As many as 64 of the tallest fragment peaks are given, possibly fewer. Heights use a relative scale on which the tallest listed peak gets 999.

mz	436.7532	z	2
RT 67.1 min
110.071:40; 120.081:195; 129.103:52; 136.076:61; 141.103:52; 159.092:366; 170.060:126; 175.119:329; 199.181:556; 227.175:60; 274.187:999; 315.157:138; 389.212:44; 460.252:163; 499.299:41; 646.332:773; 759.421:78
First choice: LLWADVR, probability 0.99
PTMs: none
Monoisotopic mass: 871.4916 Da
Mass error: +0.3 ppm
Backbone bonds with an ion: 6 of 6
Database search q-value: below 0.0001
Residues whose order the peaks leave open: none
What each peak is: imm W 159.092; y1 175.119; a2 199.181; b2 227.175; y2 274.187; y5-17^2+ 315.157; y3 389.212; y4 460.252; y5 646.332; y6 759.421

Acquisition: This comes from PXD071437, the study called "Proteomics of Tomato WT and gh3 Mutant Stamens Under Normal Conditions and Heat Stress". The sample material stems from Solanum lycopersicum. The sample: strain: Micro-Tom; material: stamens from 10 mm floral buds. Enzyme used for proteolysis: trypsin. Measurements were performed with Q Exactive as the instrument.